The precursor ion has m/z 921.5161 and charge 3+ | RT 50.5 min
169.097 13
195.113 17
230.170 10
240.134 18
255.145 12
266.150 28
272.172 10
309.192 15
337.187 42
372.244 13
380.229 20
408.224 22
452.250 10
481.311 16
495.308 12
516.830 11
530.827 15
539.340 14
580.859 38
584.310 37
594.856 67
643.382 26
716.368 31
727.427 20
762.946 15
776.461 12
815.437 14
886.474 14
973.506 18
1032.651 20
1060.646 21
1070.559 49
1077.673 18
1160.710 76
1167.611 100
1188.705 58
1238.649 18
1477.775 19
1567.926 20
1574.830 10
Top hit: (+229.16)-AAPRPAPVAQPPAAAPPSAVGSSAAAPR
ID confidence: 99%
PTMs: a TMT 6/10/11-plex tag on the N-terminus
Molecular formula: C119[13C]4H201N36[15N]O35
Calculated mass: 2761.5190 Da
Precursor mass error: +2.7 ppm
Cleavages seen: 14 of 27
Interpreted peaks: int(AP) = 169.097, int(PP) = 195.113, whole tag = 230.170, int(PAA) = 240.134, y2-17 = 255.145, int(PAP) = 266.150, y2 = 272.172, int(PPAA) = 337.187, b2 = 372.244, y9^2+ = 408.224, int(PPSAV) = 452.250, b8^2+ = 495.308, b9^2+ = 530.827, y13^2+ = 584.310, b10^2+ = 594.856, b11^2+ = 643.382, y8 = 716.368, b13^2+ = 727.427, b14^2+ = 762.946, b6-17 = 776.461, y9 = 815.437, y10 = 886.474, y11 = 973.506, a9 = 1032.651, b9 = 1060.646, y12 = 1070.559, a10 = 1160.710, y13 = 1167.611, b10 = 1188.705, y14 = 1238.649, y17 = 1477.775, y18 = 1574.830

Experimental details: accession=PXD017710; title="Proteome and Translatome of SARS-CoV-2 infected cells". The specimen is from Homo sapiens. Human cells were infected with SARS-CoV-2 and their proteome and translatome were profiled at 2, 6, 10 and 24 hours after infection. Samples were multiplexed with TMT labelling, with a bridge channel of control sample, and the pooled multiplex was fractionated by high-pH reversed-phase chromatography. Sample conditions: run type: fraction series; material: cells; fraction: 6. Digestion: trypsin. The fragmentation method was HCD, and the measurements were made on Q Exactive HF.